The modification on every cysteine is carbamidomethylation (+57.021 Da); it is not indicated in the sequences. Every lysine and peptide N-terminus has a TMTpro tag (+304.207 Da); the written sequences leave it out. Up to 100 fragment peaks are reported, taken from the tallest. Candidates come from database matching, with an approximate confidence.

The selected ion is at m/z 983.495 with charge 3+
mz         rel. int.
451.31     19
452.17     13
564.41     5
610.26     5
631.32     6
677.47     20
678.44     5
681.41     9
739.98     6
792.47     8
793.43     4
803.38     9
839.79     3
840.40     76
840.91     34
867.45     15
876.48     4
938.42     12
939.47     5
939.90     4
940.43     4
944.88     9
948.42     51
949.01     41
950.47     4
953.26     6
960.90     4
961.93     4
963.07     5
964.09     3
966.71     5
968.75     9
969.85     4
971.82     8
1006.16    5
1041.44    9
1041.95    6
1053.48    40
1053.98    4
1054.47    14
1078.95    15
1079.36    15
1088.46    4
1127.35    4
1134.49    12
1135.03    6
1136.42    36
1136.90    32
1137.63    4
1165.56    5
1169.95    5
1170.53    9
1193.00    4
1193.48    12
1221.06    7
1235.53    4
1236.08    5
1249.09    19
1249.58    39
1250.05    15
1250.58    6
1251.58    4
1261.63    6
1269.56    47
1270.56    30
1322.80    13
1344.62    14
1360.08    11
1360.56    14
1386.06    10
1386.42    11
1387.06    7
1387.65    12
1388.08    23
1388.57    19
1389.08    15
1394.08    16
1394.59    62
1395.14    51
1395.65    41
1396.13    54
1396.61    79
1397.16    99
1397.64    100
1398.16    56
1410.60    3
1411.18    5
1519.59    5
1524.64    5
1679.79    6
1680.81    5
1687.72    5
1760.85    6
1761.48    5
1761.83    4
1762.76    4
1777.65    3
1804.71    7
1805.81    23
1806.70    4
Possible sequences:
1. FGTAWADTDSNGCPTRDDILK (confidence 99%)
Modified residues: only the fixed ones
Matched intensity: 31%
Cleavages seen: 13 of 20
Source protein: GmrSD restriction endonucleases C-terminal domain-containing protein (KY5_3305c, A0A291QA12)
Protein's organism: Streptomyces formicae
Interpreted peaks:
* 451.31 = y1
* 564.41 = y2
* 610.26 = b3
* 631.32 = y8++
* 677.47 = y3
* 678.44 = y3 isotope
* 681.41 = b4
* 739.98 = y10++
* 792.47 = y4
* 793.43 = y4 isotope
* 840.40 = y12++
* 867.45 = b5
* 938.42 = b6
* 939.47 = b6 isotope
* 948.42 = y14++
* 1006.16 = y15++
* 1041.44 = y16++
* 1053.48 = b7
* 1079.36 = b17++
* 1134.49 = y17++
* 1136.42 = b18++
* 1170.53 = y18++
* 1193.48 = b19++
* 1249.09 = y20++
* 1261.63 = y8
* 1269.56 = b9
* 1270.56 = b9 isotope
* 1679.79 = y12
* 1680.81 = y12 isotope
* 1687.72 = b13

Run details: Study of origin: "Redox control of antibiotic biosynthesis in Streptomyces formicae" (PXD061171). The sample under study is from Streptomyces formicae. The sample: material: whole-cell biomass; medium: SFM agar; time: 5 days growth. The protease here was trypsin. For these measurements the instrument was Orbitrap Eclipse and fragmentation was done by CID. Expect fragment mass errors of up to 0.5 m/z.